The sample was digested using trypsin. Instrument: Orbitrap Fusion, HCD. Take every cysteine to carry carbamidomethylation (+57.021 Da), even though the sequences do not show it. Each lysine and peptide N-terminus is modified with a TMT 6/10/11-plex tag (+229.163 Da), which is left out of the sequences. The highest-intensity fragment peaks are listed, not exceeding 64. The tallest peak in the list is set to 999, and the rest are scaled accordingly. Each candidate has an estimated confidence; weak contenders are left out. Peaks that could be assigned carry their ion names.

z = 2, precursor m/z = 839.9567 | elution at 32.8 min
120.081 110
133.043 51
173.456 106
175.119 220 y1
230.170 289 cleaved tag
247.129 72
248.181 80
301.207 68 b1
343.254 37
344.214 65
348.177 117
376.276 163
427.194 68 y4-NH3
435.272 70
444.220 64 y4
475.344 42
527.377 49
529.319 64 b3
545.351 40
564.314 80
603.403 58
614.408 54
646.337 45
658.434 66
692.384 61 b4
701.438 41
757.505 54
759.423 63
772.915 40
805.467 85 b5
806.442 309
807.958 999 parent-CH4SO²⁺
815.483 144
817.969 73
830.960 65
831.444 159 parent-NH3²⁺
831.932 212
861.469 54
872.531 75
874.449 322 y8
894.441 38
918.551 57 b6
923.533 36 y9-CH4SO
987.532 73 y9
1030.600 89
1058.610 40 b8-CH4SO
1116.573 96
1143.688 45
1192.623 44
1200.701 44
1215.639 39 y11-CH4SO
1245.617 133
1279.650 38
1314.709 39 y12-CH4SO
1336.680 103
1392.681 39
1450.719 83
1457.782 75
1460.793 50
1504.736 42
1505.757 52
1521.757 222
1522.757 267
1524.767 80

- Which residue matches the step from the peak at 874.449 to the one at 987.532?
  Observed 113.083, residue mass 113.084, matched to leucine or isoleucine (L/I).

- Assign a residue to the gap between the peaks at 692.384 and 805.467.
  The two peaks differ by 113.083; this matches leucine or isoleucine (L/I), residue mass 113.084.

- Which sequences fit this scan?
  - AVEYLLM(ox)GIPGDR, probability 0.99
Looks chimeric with: NGSGTLDLEEFLR, 2+, precursor 840.44. Ions: y3 435.272, y4 564.314, b5 646.337, b6 759.423, y6 806.442, b9 1116.573, y10 1192.623, b10 1245.617, y11 1279.650, y12 1336.680, b11 1392.681